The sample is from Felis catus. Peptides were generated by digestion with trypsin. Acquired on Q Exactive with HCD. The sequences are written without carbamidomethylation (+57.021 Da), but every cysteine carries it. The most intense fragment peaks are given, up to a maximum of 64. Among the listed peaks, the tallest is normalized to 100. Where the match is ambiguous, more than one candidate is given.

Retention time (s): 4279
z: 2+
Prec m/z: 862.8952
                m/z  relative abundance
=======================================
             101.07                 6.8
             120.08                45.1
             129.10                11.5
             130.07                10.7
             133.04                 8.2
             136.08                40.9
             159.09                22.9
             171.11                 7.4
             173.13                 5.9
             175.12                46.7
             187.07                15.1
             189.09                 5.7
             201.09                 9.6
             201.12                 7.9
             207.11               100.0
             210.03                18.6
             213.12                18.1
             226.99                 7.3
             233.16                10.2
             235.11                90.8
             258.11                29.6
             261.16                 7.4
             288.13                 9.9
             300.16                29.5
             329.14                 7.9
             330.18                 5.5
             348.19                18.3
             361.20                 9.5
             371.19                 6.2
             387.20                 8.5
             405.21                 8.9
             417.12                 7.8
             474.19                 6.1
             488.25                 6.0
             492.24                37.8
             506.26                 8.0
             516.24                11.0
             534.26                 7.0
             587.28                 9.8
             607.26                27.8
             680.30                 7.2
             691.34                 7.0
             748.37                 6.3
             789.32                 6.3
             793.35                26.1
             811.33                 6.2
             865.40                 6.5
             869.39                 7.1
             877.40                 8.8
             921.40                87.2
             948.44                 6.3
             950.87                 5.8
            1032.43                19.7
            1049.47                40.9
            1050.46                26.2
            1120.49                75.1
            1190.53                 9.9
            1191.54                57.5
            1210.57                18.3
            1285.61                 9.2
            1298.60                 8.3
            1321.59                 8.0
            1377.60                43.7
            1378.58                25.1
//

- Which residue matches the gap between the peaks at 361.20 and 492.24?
  The gap equals 131.04 and corresponds to methionine (M), which has a residue mass of 131.04.

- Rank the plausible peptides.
  SFLGEAAQGAWDMWR
Reliability: confident

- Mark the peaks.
  a2 207.11 | b2 235.11 | y7 921.40 | y9 1120.49 | y10 1191.54 | y1 175.12 | imm F 120.08 | y12 1377.60 | y8 1049.47 | y3 492.24 | internal GEA 258.11 | internal LGE 300.16 | y4 607.26 | y5 793.35 | imm W 159.09 | y8-NH3 1032.43 | b3 348.19 | internal GE 187.07 | b5-H2O 516.24 | internal FL-CO 233.16 | b6-H2O 587.28 | internal EA 201.09 | y2 361.20 | b4 405.21 | b4-H2O 387.20 | a5 506.26 | internal GEAA 329.14 | internal FL 261.16 | internal LG 171.11 | y12-H2O^2 680.30 | b5 534.26 | imm Q 101.07 | internal LGEA 371.19 | b3-H2O 330.18

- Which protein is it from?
  Serum amyloid A protein (SAA1, P19707), residues 22 to 36 (other genes whose proteins hold it: 1).